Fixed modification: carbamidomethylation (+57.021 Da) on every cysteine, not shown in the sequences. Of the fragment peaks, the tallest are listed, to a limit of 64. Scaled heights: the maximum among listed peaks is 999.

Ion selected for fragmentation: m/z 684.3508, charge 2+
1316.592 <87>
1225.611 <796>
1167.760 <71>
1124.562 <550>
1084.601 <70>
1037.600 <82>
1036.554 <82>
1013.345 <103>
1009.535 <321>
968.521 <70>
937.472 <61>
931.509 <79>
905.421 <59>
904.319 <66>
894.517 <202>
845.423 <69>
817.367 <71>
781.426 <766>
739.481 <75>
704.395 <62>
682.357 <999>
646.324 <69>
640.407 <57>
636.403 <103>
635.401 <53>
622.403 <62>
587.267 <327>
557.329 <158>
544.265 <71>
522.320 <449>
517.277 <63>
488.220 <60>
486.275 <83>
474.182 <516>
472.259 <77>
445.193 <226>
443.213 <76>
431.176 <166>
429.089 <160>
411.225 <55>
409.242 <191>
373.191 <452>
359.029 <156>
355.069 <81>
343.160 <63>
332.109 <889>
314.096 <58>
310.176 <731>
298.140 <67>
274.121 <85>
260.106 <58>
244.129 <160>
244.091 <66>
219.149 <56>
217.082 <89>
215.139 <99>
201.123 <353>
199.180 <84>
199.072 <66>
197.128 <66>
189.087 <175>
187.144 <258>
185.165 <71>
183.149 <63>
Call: (carb)-VTDDLVCLVYK
Conf.: almost certain, 99%
Runners-up: n/a
Formula: C60H98N14O20S
Matched intensity: 70%
Backbone bonds with an ion: 9 of 10
Protein: Signal recognition particle 9 kDa protein (SRP9, P49458)
Location: 42-52
Observed mass: 1366.687 Da
Order not shown by the fragments: Y10-K11
Peak labels:
1316.592 <87> (none)
1225.611 <796> (y10)
1167.760 <71> (none)
1124.562 <550> (y9)
1084.601 <70> (none)
1037.600 <82> (none)
1036.554 <82> (none)
1013.345 <103> (none)
1009.535 <321> (y8)
968.521 <70> (none)
937.472 <61> (none)
931.509 <79> (none)
905.421 <59> (none)
904.319 <66> (none)
894.517 <202> (y7)
845.423 <69> (none)
817.367 <71> (none)
781.426 <766> (y6)
739.481 <75> (none)
704.395 <62> (none)
682.357 <999> (y5)
646.324 <69> (none)
640.407 <57> (none)
636.403 <103> (none)
635.401 <53> (none)
622.403 <62> (none)
587.267 <327> (b5)
557.329 <158> (none)
544.265 <71> (none)
522.320 <449> (y4)
517.277 <63> (none)
488.220 <60> (int(DLVC))
486.275 <83> (int(LVCL))
474.182 <516> (b4)
472.259 <77> (int(VCLV))
445.193 <226> (int(TDDL))
443.213 <76> (int(DDLV))
431.176 <166> (none)
429.089 <160> (none)
411.225 <55> (none)
409.242 <191> (y3)
373.191 <452> (int(LVC))
359.029 <156> (none)
355.069 <81> (none)
343.160 <63> (none)
332.109 <889> (int(TDD))
314.096 <58> (int(TDD-H2O))
310.176 <731> (y2)
298.140 <67> (none)
274.121 <85> (int(CL))
260.106 <58> (int(VC))
244.129 <160> (b2)
244.091 <66> (none)
219.149 <56> (none)
217.082 <89> (int(TD))
215.139 <99> (none)
201.123 <353> (none)
199.180 <84> (none)
199.072 <66> (int(TD-H2O))
197.128 <66> (none)
189.087 <175> (int(TD-CO))
187.144 <258> (none)
185.165 <71> (none)
183.149 <63> (none)

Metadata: Sample: Homo sapiens. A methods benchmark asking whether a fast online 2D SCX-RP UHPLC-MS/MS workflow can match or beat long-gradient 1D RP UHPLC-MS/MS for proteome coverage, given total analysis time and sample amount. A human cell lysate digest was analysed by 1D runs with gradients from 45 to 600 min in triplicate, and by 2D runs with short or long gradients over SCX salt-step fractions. Sample details: material: cell lysate tryptic digest; method: 1D RP UHPLC-MS/MS, 240 min gradient. Cleaved with trypsin. Dissociation method: HCD.